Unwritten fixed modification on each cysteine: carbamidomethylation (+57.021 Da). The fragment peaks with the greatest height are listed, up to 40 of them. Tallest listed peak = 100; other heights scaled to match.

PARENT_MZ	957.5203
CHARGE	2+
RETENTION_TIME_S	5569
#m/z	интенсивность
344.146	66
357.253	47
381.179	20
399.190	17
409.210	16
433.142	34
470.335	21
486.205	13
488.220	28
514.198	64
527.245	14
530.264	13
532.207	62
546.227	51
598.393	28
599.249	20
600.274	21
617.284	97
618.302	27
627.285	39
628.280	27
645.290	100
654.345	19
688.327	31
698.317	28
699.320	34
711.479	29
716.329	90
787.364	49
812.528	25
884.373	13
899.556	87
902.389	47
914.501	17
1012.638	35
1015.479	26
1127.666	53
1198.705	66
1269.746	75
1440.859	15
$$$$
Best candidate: EVDMGIAADISTLQILPK
How sure: 0.99
Molecular formula: C84H144N20O28S
Mass error: +4.2 ppm
Explained intensity: 67%
Cleavages seen: 12 of 17
Residues whose order the peaks leave open: E1-D3, M4-G5, L16-K18
Ion assignments: 344.146: b3 | 357.253: y3 | 470.335: y4 | 514.198: b5-18 | 532.207: b5 | 598.393: y5 | 627.285: b6-18 | 645.290: b6 | 698.317: b7-18 | 711.479: y6 | 716.329: b7 | 787.364: b8 | 812.528: y7 | 884.373: b9-18 | 899.556: y8 | 902.389: b9 | 1012.638: y9 | 1015.479: b10 | 1127.666: y10 | 1198.705: y11 | 1269.746: y12

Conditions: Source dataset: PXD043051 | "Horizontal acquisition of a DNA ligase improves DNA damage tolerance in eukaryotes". Sample source (organism): Adineta vaga. The sample: material: whole animal soluble protein extract. Protein digestion was performed with trypsin. The measurements were made on timsTOF Pro.